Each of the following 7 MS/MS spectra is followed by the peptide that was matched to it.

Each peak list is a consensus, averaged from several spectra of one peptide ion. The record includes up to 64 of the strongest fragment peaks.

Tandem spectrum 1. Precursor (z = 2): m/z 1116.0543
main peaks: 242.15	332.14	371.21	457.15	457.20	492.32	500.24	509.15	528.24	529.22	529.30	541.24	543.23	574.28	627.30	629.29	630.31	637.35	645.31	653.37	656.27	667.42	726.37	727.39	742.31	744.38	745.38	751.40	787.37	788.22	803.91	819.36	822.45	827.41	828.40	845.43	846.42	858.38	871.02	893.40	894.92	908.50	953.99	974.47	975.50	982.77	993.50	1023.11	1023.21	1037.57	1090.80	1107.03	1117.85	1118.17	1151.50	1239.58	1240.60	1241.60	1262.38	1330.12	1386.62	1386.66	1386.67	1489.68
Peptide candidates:
  SSNSVAVVTFPSTVLSNSFC(+57.02)K (fairly high, 90%)
Modified residues: carbamidomethylation on C20
Matched intensity: 40%
Cleavages seen: 6 of 20
Order taken from the database: S1-V7, P11-L15, S16-N17, S18-K21
What each peak is: 457.20 (b5-H2O) | 528.24 (b6-H2O) | 529.22 (b6-NH3) | 541.24 (y4) | 627.30 (b7-H2O) | 645.31 (b7) | 726.37 (b8-H2O) | 742.31 (y6) | 744.38 (b8) | 827.41 (b9-H2O) | 828.40 (b9-NH3) | 845.43 (b9) | 846.42 (b9 isotope) | 974.47 (b10-H2O) | 1107.03 (precursor-H2O++) | 1239.58 (y11) | 1240.60 (y11 isotope) | 1241.60 (y11 2nd isotope) | 1386.67 (y12)

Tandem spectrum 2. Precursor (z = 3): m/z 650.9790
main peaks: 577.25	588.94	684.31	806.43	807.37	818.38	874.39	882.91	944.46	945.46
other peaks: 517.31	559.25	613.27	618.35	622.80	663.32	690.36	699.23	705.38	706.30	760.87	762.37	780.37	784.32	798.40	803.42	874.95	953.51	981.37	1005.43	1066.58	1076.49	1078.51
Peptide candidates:
  SVEDGMEHIFTSTTQLR (high, 99%)
Modified residues: none
Matched intensity: 50%
Cleavages seen: 9 of 16
Order taken from the database: S1-V2, G5-H8, T14-R17
What each peak is: 517.31 (y4) | 588.94 (y15+++) | 618.35 (y5) | 705.38 (y6) | 760.87 (y13++) | 806.43 (y7) | 818.38 (y14++) | 874.39 (y15-NH3++) | 882.91 (y15++) | 953.51 (y8) | 1066.58 (y9)

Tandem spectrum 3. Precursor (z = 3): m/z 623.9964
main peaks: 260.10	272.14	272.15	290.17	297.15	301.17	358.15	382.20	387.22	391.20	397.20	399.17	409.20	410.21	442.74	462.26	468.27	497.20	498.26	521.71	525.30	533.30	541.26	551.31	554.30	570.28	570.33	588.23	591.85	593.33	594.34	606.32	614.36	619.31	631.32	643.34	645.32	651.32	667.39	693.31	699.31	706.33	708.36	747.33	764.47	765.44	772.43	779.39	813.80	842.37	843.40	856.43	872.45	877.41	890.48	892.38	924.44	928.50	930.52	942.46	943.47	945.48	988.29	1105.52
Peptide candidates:
  PVSLATPVYYADLAAYR (high, 99%)
Modified residues: none
Matched intensity: 41%
Cleavages seen: 7 of 16
Order taken from the database: P1-A5, P7-V8, L13-R17
What each peak is: 272.15 (internal-SLA) | 391.20 (y3-H2O) | 468.27 (b5) | 551.31 (b6-H2O) | 593.33 (y5) | 594.34 (y5 isotope) | 651.32 (y11++) | 708.36 (y6) | 765.44 (b8) | 779.39 (y7) | 924.44 (y8-H2O) | 928.50 (b9) | 942.46 (y8) | 943.47 (y8 isotope) | 1105.52 (y9)

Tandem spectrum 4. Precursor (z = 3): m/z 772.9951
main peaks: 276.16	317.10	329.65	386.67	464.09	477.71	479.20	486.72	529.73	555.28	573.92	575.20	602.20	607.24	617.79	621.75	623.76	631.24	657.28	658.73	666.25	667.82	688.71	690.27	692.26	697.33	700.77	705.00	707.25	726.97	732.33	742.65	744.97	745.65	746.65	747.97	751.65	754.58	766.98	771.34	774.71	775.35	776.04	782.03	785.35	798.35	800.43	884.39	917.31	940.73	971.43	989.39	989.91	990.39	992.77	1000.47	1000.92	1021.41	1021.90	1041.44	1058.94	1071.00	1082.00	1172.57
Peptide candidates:
  SNDDKM(+15.99)M(+15.99)EYLSSLNHEDTR (high, 99%)
Modified residues: oxidation on M6 and oxidation on M7
Matched intensity: 32%
Cleavages seen: 10 of 18
Order taken from the database: S1-D3, D4-M6, Y9-L10, H15-D17, T18-R19
What each peak is: 276.16 (y2) | 317.10 (b3) | 477.71 (y8-NH3++) | 529.73 (y9++) | 621.75 (b10-NH3++) | 657.28 (y5) | 667.82 (y11++) | 707.25 (b6) | 732.33 (y12++) | 751.65 (precursor-CH4SO+++) | 766.98 (precursor-H2O+++) | 771.34 (y6) | 884.39 (y7) | 971.43 (y8) | 1000.92 (y16++) | 1021.41 (b17++) | 1041.44 (y9-NH3)

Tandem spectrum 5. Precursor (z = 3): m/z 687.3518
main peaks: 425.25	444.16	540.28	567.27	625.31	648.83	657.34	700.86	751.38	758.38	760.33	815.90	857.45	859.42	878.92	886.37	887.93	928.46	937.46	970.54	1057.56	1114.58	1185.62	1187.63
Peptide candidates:
  SVVGSETSQAGSLVAFDHLR (high, 99%)
Modified residues: none
Matched intensity: 90%
Cleavages seen: 15 of 19
Order taken from the database: S1-V2, A15-F16, H18-R20
What each peak is: 425.25 (y3) | 540.28 (y4) | 625.31 (y18+++) | 648.83 (y12-NH3++) | 657.34 (y12++) | 700.86 (y13++) | 751.38 (y14++) | 758.38 (y6) | 815.90 (y15++) | 857.45 (y7) | 859.42 (y16++) | 878.92 (y17-H2O++) | 887.93 (y17++) | 937.46 (y18++) | 970.54 (y8) | 1057.56 (y9) | 1114.58 (y10) | 1185.62 (y11)

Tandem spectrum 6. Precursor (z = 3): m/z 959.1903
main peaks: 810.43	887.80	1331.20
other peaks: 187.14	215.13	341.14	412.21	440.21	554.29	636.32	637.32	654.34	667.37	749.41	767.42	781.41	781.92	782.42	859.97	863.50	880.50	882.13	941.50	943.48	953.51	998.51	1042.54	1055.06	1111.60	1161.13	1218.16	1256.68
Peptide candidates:
  TIPENVLINYVGPQHVQDATIEAILK (fairly high, 90%)
Modified residues: none
Matched intensity: 93%
Cleavages seen: 11 of 25
Order taken from the database: T1-I2, P3-E4, P13-A23, I24-K26
What each peak is: 187.14 (y3++) | 215.13 (b2) | 341.14 (internal-PEN) | 440.21 (internal-PENV) | 636.32 (b6-H2O) | 637.32 (b6-NH3) | 654.34 (b6) | 749.41 (b7-H2O) | 767.42 (b7) | 781.92 (y14++) | 782.42 (y14++ isotope) | 810.43 (y15++) | 859.97 (y16++) | 880.50 (b8) | 887.80 (y24+++) | 941.50 (y17++) | 943.48 (b17-NH3++) | 953.51 (precursor-NH3+++) | 998.51 (y18++) | 1055.06 (y19++) | 1111.60 (y20++) | 1161.13 (y21++) | 1218.16 (y22++) | 1256.68 (b11) | 1331.20 (y24++)

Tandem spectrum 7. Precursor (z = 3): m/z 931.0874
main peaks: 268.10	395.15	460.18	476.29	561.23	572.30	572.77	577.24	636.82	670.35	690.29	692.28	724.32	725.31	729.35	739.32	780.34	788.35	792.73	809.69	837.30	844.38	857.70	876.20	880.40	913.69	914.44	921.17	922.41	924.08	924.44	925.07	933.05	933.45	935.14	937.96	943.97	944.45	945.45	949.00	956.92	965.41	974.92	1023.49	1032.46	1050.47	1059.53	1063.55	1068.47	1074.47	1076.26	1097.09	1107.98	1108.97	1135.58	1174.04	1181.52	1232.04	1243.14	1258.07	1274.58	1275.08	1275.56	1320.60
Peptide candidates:
  QDSVFN(+0.98)GLQEIDGDSELVC(+57.02)VHDSAR (fairly high, 90%)
Modified residues: deamidation on N6 and carbamidomethylation on C19
Matched intensity: 34%
Cleavages seen: 7 of 24
Order taken from the database: Q1-D2, S3-V4, G7-L8, Q9-I11, D12-V18, C19-R25
What each peak is: 577.24 (b5) | 692.28 (b6) | 780.34 (y14++) | 844.38 (y7) | 925.07 (precursor-H2O+++) | 956.92 (y17-NH3++) | 965.41 (y17++) | 1050.47 (y19++) | 1107.98 (y20++) | 1181.52 (y21++) | 1274.58 (y23++) | 1275.08 (y23++ isotope) | 1275.56 (y23++ 2nd isotope)

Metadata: organism=Zea mays. Peptide fragmentation: CID.